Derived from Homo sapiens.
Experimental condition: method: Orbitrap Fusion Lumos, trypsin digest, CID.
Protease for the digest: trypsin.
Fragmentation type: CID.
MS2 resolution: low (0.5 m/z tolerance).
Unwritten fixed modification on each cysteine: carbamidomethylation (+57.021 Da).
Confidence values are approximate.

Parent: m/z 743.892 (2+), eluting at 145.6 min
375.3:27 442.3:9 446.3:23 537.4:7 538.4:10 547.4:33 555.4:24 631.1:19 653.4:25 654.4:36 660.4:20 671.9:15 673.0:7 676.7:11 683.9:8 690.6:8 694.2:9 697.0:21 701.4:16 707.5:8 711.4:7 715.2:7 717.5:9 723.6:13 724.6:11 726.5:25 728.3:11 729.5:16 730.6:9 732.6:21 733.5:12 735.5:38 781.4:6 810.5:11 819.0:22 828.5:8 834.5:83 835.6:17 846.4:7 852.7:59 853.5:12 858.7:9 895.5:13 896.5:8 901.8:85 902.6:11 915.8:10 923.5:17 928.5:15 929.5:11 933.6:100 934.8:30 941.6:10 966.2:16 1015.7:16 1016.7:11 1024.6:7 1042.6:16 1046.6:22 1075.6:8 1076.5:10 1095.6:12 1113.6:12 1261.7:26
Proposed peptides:
1. LLGQFFQPFDFK | 45%
2. anything else | 55%
Precursor neutral mass: 1485.769 Da
Fragment ions: 653.4 y5, 781.4 y6, 928.5 y7, 1075.6 y8, 834.5 b7, 538.4 y8^2+ or y4-18, 835.6 b7 isotope, 929.5 y7 isotope